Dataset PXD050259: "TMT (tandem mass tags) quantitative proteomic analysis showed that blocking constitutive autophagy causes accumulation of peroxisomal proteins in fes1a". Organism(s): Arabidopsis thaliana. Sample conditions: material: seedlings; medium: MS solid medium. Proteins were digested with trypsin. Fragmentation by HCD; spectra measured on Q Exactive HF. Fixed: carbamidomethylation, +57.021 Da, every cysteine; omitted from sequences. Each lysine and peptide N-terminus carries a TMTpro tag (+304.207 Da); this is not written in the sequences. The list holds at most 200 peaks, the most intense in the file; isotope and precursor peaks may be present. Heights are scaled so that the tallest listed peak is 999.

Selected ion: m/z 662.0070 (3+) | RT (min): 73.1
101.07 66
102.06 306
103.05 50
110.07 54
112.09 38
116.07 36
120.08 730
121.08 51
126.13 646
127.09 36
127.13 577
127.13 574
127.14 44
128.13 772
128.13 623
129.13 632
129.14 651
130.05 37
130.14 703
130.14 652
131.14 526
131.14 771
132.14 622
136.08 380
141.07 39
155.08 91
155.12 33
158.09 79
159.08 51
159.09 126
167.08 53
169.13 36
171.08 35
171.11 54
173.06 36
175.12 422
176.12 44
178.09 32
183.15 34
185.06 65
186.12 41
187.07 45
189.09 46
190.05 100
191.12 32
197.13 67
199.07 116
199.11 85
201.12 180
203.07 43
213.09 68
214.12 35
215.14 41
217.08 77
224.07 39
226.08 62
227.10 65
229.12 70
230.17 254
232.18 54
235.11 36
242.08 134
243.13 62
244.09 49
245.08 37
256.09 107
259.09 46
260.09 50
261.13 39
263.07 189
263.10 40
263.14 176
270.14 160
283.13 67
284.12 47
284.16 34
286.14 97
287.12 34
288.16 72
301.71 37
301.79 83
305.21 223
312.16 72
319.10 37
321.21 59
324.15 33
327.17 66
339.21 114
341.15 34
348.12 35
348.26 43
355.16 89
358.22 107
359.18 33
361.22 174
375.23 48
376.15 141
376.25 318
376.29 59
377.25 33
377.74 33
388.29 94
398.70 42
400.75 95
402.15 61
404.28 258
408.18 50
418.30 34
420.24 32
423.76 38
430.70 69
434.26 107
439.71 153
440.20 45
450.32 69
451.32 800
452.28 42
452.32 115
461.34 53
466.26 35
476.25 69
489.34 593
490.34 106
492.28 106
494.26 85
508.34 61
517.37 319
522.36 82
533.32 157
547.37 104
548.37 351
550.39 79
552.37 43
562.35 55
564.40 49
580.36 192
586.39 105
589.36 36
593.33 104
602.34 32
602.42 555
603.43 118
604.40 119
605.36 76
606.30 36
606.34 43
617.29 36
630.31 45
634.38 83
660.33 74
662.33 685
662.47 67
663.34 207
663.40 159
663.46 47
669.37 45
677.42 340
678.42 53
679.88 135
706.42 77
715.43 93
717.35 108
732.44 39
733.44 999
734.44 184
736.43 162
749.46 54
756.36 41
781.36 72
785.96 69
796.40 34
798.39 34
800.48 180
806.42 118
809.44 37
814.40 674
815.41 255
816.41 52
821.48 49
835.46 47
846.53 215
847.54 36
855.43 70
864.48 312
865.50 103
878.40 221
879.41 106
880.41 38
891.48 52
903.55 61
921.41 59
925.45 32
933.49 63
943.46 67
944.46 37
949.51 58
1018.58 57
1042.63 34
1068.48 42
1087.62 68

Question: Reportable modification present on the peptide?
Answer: Yes, it has oxidation on M4 and oxidation on M11.

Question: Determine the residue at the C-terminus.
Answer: Arginine (R)

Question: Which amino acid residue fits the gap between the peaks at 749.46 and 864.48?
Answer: A gap of 115.02 fits aspartate (D), residue mass 115.03.

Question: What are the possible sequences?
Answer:
1. AILM(+15.99)DLEPGTM(+15.99)DSVR	99%

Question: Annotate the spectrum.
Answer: 175.12 -> y1, 361.22 -> y3, 476.25 -> y4, 781.36 -> y7, 878.40 -> y8, 439.71 -> y8++, 376.25 -> b1, 489.34 -> b2, 602.42 -> b3, 749.46 -> b4, 864.48 -> b5, 158.09 -> y1-NH3, 660.33 -> y6-CH4SO, 717.35 -> y7-CH4SO, 814.40 -> y8-CH4SO, 430.70 -> y8-H2O++, 800.48 -> b5-CH4SO, 348.26 -> a1, 461.34 -> a2, 102.06 -> E immonium, 112.09 -> R-NH3 immonium, 305.21 -> intact tag, 126.13 -> tag reporter, 127.13 -> tag reporter, 127.13 -> tag reporter, 127.14 -> tag reporter, 128.13 -> tag reporter, 128.13 -> tag reporter, 129.13 -> tag reporter, 129.14 -> tag reporter, 130.14 -> tag reporter, 130.14 -> tag reporter, 131.14 -> tag reporter, 131.14 -> tag reporter, 132.14 -> tag reporter, 176.12 -> y1 13C, 377.25 -> b1 13C, 440.20 -> y8++ 13C, 490.34 -> b2 13C, 603.43 -> b3 13C, 815.41 -> y8-CH4SO 13C, 816.41 -> y8-CH4SO 13C2, 879.41 -> y8 13C, 880.41 -> y8 13C2

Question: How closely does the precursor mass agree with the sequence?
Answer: The m/z calculates to 662.0065, so the error is +0.7 ppm.

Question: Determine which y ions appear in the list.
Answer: y1, y3, y4, y7 and y8.

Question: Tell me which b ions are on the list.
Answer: b1, b2, b3, b4 and b5.